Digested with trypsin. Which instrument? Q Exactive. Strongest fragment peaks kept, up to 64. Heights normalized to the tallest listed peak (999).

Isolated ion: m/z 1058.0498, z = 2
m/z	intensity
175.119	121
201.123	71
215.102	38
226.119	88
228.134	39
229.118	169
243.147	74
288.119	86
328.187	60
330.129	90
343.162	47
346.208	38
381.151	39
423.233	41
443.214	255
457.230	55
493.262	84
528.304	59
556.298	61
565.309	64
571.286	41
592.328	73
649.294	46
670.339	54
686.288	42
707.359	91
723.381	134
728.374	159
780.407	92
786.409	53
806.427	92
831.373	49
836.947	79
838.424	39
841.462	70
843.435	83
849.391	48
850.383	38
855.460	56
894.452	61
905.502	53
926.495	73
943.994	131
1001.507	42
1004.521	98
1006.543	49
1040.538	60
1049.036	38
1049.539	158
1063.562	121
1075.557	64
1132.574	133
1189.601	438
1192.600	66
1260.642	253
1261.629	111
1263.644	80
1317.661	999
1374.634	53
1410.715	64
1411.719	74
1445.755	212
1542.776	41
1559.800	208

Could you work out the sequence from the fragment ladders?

The precursor, m/z 1058.0498 with charge state 2+, has neutral mass 2114.085 Da.

The y series is read from the C-terminus and starts from water plus a proton (19.018):
y1 175.119: +156.101 = R
y3 423.233: +248.114 = a gap that fits F + T (order open)
y5 565.309: +142.076 = maybe A + A
y6 728.374: +163.065 = Y
y7 841.462: +113.088 = L/I
y8 1004.521: +163.059 = Y
y9 1075.557: +71.036 = A
y10 1132.574: +57.017 = G
y11 1189.601: +57.027 = G
y12 1260.642: +71.041 = A
y13 1317.661: +57.019 = G
y14 1445.755: +128.094 = K
y15 1559.800: +114.045 = N
How far from the last y ion to MH+? 555.29 = a gap (residues unknown)

The b-ion series, read from the N-terminus, with a start of 1.007 (one proton):
b2 229.118: +228.111 = a gap that fits D + L/I, or E + V, or M + P (order open)
b3 328.187: +99.069 = V
b4 443.214: +115.027 = D
b5 556.298: +113.084 = L/I
b6 670.339: +114.041 = N
b8 855.460: +185.121 = a gap that fits G + K (order open)
b9 926.495: +71.035 = A
b 1040.538: +114.043 = maybe N, or G + G

Combined: [228.111 Da]VDLNKGAGGAYLY[142.076 Da][248.114 Da]R. These steps give only the mass of each gap. Read L as L or I.

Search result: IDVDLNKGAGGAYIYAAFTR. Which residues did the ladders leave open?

ID weighs 228.111, for the gap of 228.111.
AA weighs 142.074, for the gap of 142.076.
FT weighs 248.116, for the gap of 248.114.
Total: 2114.080 Da calculated, 2114.085 Da from the precursor.

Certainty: secure
What each peak is: 175.12 is y1, 423.23 is y3, 565.31 is y5, 728.37 is y6, 841.46 is y7, 1004.52 is y8, 1075.56 is y9, 1132.57 is y10, 1189.60 is y11, 1260.64 is y12, 1317.66 is y13, 1445.76 is y14, 723.38 is y14²⁺, 1559.80 is y15, 780.41 is y15²⁺, 836.95 is y16²⁺, 894.45 is y17²⁺, 943.99 is y18²⁺, 1001.51 is y19²⁺, 229.12 is b2, 328.19 is b3, 443.21 is b4, 556.30 is b5, 670.34 is b6, 855.46 is b8, 926.50 is b9, 1040.54 is b11, 1542.78 is y15-NH3, 838.42 is b8-NH3, 201.12 is a2, 528.30 is a5, 1049.04 is precursor-H2O²⁺, 1049.54 is precursor-NH3²⁺, 215.10 is int. DV, 228.13 is int. LN, 243.15 is int. NK, 330.13 is int. DVD, 343.16 is int. DLN